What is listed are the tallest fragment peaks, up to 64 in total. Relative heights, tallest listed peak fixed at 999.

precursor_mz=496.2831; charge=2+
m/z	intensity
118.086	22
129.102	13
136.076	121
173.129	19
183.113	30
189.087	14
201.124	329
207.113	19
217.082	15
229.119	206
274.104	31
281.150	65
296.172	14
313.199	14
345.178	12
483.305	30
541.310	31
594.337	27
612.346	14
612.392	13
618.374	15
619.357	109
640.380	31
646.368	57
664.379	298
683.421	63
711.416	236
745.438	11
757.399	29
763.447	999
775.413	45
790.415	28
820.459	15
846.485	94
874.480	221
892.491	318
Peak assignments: 118.086 y1, 136.076 imm Y, 201.124 a2, 229.119 b2, 281.150 y2, 313.199 int VGR, 541.310 b5, 640.380 b6, 664.379 y6, 683.421 a7, 711.416 b7, 763.447 y7, 846.485 a8, 874.480 b8, 892.491 y8
Best hit: VEVGRVAYV
Posterior probability: 0.99
Mods: none | Formula: C45H74N12O13 | Intensity explained: 84% | Backbone bonds with an ion: 7 of 8 | Protein match: Large ribosomal subunit protein eL14 (RPL14, P50914) | Residues: 7-15 | Measured neutral mass: 990.552 Da | Stretches of unproven order: G4-R5

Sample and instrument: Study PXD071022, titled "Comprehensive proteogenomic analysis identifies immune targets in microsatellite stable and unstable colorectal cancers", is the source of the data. Sample species: Homo sapiens. Sample conditions: material: primary tumor tissue (large intestine); clinical group: mucinous adenocarcinoma; extract: HLA class I peptides (W6/32 immunoprecipitation). The peptides went into the measurement without being digested by a protease. The mass spectrometer used for acquisition was Orbitrap Ascend.